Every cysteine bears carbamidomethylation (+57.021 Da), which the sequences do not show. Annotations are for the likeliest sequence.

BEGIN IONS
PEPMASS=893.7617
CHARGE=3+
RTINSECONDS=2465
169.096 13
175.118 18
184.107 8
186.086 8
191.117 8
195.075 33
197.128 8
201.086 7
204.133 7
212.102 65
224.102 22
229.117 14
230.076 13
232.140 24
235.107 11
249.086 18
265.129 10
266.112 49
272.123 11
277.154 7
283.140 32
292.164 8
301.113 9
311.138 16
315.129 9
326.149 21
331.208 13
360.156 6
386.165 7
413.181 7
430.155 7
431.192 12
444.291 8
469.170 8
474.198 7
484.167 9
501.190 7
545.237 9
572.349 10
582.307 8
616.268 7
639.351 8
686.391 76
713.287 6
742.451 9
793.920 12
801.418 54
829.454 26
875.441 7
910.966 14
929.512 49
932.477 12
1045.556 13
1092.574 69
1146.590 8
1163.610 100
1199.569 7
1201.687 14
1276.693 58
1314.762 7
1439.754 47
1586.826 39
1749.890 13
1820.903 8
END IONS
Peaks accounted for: 175.12 y1 +R, 232.14 y2 +G, 331.21 y3 +V, 444.29 y4 +I, 572.35 y5 +Q, 686.39 y6 +N, 801.42 y7 +D, 929.51 y8 +K, 1092.57 y9 +Y, 1163.61 y10 +A, 582.31 y10++, 1276.69 y11 +L, 1439.75 y12 +Y, 1586.83 y13 +F, 793.92 y13++, 1749.89 y14 +Y, 875.44 y14++, 910.97 y15++ +A, 212.10 b2 +NP, 283.14 b3 +A, 545.24 b5 +FD, 1146.59 y10-NH3, 195.08 b2-NH3, 265.13 b3-H2O, 266.11 b3-NH3, 413.18 b4-NH3, 713.29 b7-NH3, 184.11 a2, 169.10 int. PA, 186.09 int. NA, 201.09 int. AE, 230.08 int. DN, 235.11 int. AY, 272.12 int. AEA, 277.15 int. YL, 292.16 int. YK, 301.11 int. DNA, 311.14 int. YF, 315.13 int. NAE, 386.17 int. NAEA, 430.16 int. DNAE, 431.19 int. PAFD, 474.20 int. YFY, 616.27 int. PAFDNA
ID: NPAFDNAEAYFYLAYKDNQIVGR
Probability correct: 99%
Formula: C123H175N31O37; Monoisotopic mass: 2678.2765 Da; Share of listed intensity explained: 81%; Cleavages seen: 18 of 22; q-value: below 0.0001; Neutral mass: 2678.263 Da; Stretches of unproven order: N1-P2, F4-D5, N6-E8

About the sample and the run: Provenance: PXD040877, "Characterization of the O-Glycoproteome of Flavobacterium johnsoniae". The specimen is from Flavobacterium johnsoniae UW101. Conditions of this sample: strain: UW101; material: soluble fraction; extract: SDS-PAGE gel bands, trypsin digest. The proteins were cleaved with trypsin. MS/MS acquired on Orbitrap Fusion Lumos.